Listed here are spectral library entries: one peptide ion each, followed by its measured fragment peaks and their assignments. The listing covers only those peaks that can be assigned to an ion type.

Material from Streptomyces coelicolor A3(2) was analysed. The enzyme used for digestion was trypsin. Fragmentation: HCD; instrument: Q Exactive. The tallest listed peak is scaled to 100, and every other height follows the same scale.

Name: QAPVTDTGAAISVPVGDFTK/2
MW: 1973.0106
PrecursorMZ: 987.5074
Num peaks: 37
120.080 5 imm. F
129.101 18 y1-H2O
130.085 2 y1-NH3
147.111 4 y1
169.132 49 internal PV-CO
172.107 4 a2
182.091 12 b2-H2O
197.127 24 internal PV
200.101 11 b2
217.080 3 internal TD
248.159 4 y2
279.143 4 b3-H2O
280.126 14 b3-NH3
297.154 4 b3
298.174 15 internal PVT
301.147 3 internal TGAA
369.175 15 internal PVGD
395.227 10 y3
396.225 4 b4
413.200 18 internal PVTD
480.239 3 b5-NH3
510.257 4 y4
567.272 16 y5
617.286 5 internal PVGDFT
695.322 4 b7-H2O
713.337 17 b7
745.378 4 y7-H2O
763.392 100 y7
862.456 14 y8
895.422 3 b10-NH3
949.500 28 y9
978.991 6 p-NH3^2
1062.572 11 y10
1063.574 11 y10 iso1
1133.609 15 y11
1261.661 12 y13
1362.717 5 y14
Match confidence: very high